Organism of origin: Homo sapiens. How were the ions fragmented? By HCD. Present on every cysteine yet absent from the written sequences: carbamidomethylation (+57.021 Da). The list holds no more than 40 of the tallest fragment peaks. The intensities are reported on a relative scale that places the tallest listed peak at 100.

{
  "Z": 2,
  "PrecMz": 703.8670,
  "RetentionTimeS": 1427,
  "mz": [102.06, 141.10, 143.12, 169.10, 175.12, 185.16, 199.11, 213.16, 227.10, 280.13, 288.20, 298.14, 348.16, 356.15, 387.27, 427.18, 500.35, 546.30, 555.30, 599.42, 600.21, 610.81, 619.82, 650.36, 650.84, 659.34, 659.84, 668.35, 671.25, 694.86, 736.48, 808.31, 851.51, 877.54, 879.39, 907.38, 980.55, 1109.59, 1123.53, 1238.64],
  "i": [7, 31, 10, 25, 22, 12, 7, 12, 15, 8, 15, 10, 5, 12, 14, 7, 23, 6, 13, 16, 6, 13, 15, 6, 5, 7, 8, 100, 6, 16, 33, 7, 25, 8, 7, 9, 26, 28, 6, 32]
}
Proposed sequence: APEEEDHVLVLR, probability 99%
Formula: C61H99N17O21
Precursor mass error: -0.5 ppm
Protein match: Protein disulfide-isomerase (P4HB, P07237)
Species: Homo sapiens
Order not fixed by the main ion series: none
Explained peaks:
- E immonium, 102.06
- a2, 141.10
- b2, 169.10
- y1, 175.12
- internal-VL-CO, 185.16
- internal-PE-CO, 199.11
- internal-VL, 213.16
- internal-PE, 227.10
- b3-H2O, 280.13
- y2, 288.20
- b3, 298.14
- internal-PEE, 356.15
- y3, 387.27
- b4, 427.18
- y4, 500.35
- y9-H2O^2, 546.30
- y9^2, 555.30
- y5, 599.42
- internal-PEEED, 600.21
- y10-H2O^2, 610.81
- y10^2, 619.82
- y11-H2O^2, 659.34
- y11-H2O^2+i, 659.84
- y11^2, 668.35
- b6, 671.25
- precursor-H2O^2, 694.86
- y6, 736.48
- b7, 808.31
- y7, 851.51
- a8, 879.39
- b8, 907.38
- y8, 980.55
- y9, 1109.59
- y10, 1238.64